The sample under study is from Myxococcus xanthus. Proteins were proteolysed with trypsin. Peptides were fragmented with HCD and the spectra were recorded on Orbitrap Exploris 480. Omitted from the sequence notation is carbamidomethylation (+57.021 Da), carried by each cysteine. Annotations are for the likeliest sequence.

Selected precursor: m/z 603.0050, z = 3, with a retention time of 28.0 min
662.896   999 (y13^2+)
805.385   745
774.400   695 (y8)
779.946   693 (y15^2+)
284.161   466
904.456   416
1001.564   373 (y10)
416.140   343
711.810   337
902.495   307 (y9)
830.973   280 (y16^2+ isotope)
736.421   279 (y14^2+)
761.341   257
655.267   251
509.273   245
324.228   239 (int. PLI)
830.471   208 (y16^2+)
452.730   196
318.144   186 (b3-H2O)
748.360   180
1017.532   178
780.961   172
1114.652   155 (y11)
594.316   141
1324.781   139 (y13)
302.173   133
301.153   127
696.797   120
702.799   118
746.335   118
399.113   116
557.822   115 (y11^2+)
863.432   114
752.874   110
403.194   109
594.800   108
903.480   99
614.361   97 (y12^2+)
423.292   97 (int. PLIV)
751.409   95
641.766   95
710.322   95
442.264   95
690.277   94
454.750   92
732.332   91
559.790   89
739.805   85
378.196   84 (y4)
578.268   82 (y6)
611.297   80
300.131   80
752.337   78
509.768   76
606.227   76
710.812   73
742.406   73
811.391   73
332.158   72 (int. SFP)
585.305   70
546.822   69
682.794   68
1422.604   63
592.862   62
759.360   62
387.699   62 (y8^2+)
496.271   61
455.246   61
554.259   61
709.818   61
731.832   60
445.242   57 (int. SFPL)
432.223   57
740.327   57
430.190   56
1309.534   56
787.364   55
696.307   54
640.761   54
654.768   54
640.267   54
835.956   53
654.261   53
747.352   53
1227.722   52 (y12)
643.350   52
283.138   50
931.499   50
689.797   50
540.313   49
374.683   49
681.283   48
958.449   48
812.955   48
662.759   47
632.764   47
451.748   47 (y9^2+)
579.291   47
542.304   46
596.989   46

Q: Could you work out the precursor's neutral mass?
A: 1805.993 Da, i.e. (m/z − 1.00728) × 3.

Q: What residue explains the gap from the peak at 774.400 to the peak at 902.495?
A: Peak-to-peak difference 128.095; matches lysine (K), residue mass 128.095.

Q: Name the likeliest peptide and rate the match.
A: FTSFPLIVKPVAEGSSK
Certainty: 99%
Competing matches: none found

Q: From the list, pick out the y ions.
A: y4, y6, y8, y9, y10, y11, y12, y13, y14, y15 and y16.

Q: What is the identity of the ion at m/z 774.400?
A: The ion y8 gives the peak at m/z 774.400; it corresponds to the last 8 residues (PVAEGSSK), charge 1+.